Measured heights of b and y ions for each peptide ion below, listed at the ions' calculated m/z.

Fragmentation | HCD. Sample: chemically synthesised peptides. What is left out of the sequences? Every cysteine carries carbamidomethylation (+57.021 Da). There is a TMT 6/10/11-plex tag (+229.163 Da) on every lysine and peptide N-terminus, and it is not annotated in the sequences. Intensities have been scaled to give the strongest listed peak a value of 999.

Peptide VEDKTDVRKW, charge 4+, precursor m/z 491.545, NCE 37
329.2386 20 b1
409.2659 999 y4++
458.2812 20 b2
464.2906 20 y7+++
465.7867 20 b4++
516.3105 20 b5++
562.3550 70 y2
573.3082 110 b3
573.8240 729 b6++
623.3582 10 b7++

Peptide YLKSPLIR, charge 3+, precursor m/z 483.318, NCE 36
175.1190 889 y1
288.2030 50 y2
393.2336 140 b1
432.2914 260 b3++
471.8185 70 y6++
475.8074 649 b4++
498.3398 110 y4
506.3176 70 b2
524.3338 50 b5++
528.3605 190 y7++
580.8758 999 b6++
585.3719 90 y5
637.4178 310 b7++
863.5755 10 b3
942.6298 10 y6
950.6075 10 b4
1055.7139 20 y7
1160.7444 10 b6

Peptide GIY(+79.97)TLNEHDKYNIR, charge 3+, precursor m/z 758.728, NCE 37
175.1190 639 y1
287.1917 330 b1
288.2030 160 y2
400.2757 559 b2
402.2459 110 y3
461.7872 999 y5++
519.3007 100 y6++
565.3093 110 y4
587.8301 470 y7++
619.2944 70 b8++
643.3054 70 b3
652.3514 180 y8++
709.3729 190 y9++
744.3531 200 b4
816.4388 130 y11++
857.4371 90 b5
922.5671 210 y5
937.9536 70 y12++
971.4800 210 b6
993.9900 100 b12++
994.4957 110 y13++
1037.5941 60 y6
1050.5320 250 b13++
1100.5227 140 b7
1174.6531 60 y7
1352.6085 100 b9

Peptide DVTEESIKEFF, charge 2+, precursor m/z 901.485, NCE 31
313.1547 10 y2
345.1971 460 b1
444.2656 310 b2
545.3132 200 b3
674.3558 300 b4
680.8898 440 b8++
745.4111 999 b9++
799.4551 360 y4
803.3984 350 b5
818.9454 739 b10++
890.4305 320 b6
912.5392 110 y5
999.5712 250 y6
1003.5145 170 b7
1128.6139 160 y7
1257.6565 130 y8
1358.7041 260 y9
1457.7726 160 y10

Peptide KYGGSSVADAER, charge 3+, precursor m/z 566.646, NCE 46
175.1190 989 y1
294.2177 70 b1++
304.1616 60 y2
375.1987 999 y3
375.7494 40 b2++
404.2601 50 b3++
432.7708 60 b4++
476.2868 240 b5++
490.2256 80 y4
519.8029 529 b6++
561.2627 80 y5
569.3370 180 b7++
587.4281 30 b1
604.8556 90 b8++
660.3311 50 y6
662.3691 370 b9++
697.8876 20 b10++
747.3632 50 y7
834.3952 20 y8
891.4166 30 y9
948.4381 90 y10
1111.5015 90 y11